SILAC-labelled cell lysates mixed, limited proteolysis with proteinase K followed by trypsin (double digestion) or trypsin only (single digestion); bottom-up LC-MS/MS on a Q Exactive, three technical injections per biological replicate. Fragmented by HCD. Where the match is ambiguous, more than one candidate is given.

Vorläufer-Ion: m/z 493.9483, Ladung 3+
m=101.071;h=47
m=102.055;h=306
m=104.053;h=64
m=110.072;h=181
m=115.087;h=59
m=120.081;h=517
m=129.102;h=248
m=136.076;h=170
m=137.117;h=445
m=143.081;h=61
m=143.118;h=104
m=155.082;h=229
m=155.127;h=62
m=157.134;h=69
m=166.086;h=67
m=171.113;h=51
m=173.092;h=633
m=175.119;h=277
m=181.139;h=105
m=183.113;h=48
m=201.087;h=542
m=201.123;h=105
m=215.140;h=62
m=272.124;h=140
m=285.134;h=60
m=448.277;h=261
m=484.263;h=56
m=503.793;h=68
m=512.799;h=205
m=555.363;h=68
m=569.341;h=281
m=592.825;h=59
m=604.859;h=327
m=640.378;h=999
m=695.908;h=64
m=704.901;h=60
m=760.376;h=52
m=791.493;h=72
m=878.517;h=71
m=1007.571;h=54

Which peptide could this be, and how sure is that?
1. AEAALESPRPALVR (prob. 0.99)

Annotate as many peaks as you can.
ion	m/z
immonium E	102.06
internal-AA-CO	115.09
internal-AA	143.08
a(2)	173.09
y(1)	175.12
b(2)	201.09
b(3)	272.12
y(8)++	448.28
y(9)-H2O++	503.79
y(9)++	512.80
y(5)	555.36
y(10)++	569.34
y(11)++	604.86
y(12)++	640.38
y(13)++	704.90
y(7)-NH3	791.49
y(8)-NH3	878.52
y(9)-NH3	1007.57

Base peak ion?
mz=640.378; ion=y(12)++; description=the last 12 residues (AALESPRPALVR), charge 2+